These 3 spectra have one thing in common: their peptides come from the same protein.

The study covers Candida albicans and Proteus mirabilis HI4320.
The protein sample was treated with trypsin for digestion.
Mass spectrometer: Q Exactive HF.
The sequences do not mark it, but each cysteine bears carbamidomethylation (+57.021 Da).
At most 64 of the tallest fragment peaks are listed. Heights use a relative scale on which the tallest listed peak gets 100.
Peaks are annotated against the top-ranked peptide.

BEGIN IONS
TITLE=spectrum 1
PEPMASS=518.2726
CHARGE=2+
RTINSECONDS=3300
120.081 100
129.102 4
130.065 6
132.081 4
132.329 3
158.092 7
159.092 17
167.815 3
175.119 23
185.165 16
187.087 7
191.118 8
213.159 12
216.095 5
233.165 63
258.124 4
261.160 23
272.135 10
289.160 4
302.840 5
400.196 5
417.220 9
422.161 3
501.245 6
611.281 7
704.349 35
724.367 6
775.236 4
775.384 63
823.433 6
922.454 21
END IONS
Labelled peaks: 175.12 [y1], 289.16 [y2], 417.22 [y3], 704.35 [y5], 775.38 [y6], 922.45 [y7], 261.16 [b2], 158.09 [y1-NH3], 272.14 [y2-NH3], 400.20 [y3-NH3], 501.25 [y4-NH3], 233.17 [a2], 258.12 [internal AW], 120.08 [imm(F)], 159.09 [imm(W)]
First choice: IFAWTQNR
Certainty: 99%
Other contenders: none close

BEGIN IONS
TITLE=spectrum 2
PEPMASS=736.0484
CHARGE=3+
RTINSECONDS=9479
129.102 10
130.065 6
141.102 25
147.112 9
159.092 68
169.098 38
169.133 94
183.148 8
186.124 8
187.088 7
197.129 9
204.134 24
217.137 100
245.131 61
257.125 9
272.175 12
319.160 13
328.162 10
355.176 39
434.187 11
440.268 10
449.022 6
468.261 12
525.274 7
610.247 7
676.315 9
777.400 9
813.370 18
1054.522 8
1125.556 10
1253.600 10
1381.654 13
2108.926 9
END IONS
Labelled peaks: 147.11 [y1], 204.13 [y2], 319.16 [y3], 434.19 [y4], 676.32 [y6], 813.37 [y7], 1054.52 [y9], 1125.56 [y10], 1253.60 [y12], 1381.65 [y14], 245.13 [b2], 129.10 [y1-H2O], 186.12 [y2-H2O], 217.14 [a2], 141.10 [internal PA-CO], 169.10 [internal PA], 257.13 [internal GAGA], 355.18 [internal PAW], 468.26 [internal LPAW], 159.09 [imm(W)]
First choice: LMLPAWLGAGAALQHEIDN(+0.98)GK
Certainty: 99%
Other contenders: none close

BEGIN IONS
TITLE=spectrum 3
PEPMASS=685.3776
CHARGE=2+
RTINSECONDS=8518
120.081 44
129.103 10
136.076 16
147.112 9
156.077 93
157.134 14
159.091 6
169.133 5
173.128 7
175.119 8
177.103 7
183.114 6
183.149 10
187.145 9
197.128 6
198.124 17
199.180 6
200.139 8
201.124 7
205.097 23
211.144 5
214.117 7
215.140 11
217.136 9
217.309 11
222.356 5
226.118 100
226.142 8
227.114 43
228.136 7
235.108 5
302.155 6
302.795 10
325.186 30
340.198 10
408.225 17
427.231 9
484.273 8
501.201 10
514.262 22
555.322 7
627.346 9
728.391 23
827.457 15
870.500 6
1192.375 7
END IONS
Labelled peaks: 156.08 [y1], 227.11 [y2], 340.20 [y3], 427.23 [y4], 514.26 [y5], 627.35 [y6], 728.39 [y7], 827.46 [y8], 205.10 [b2], 177.10 [a2], 173.13 [internal VT-CO], 183.11 [internal VT-H2O], 183.15 [internal LP-CO], 187.15 [internal TI-CO], 197.13 [internal TI-H2O], 198.12 [internal PQ-CO], 200.14 [internal QV-CO], 201.12 [internal VT], 211.14 [internal LP], 215.14 [internal TI], 226.12 [internal PQ], 228.14 [internal QV], 325.19 [internal PQV], 120.08 [imm(F)]
First choice: FGLPQVTISSLAH
Certainty: 99%
Other contenders: none close

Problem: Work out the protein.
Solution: Phosphoenolpyruvate carboxylase (ppc, B4F183, Proteus mirabilis).

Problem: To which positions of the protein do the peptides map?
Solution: FGLPQVTISSLAH (620-632), IFAWTQNR (717-724), LMLPAWLGAGAALQHEIDNGK (725-745).

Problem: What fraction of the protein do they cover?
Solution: In residues: 42 of 878, or 5%.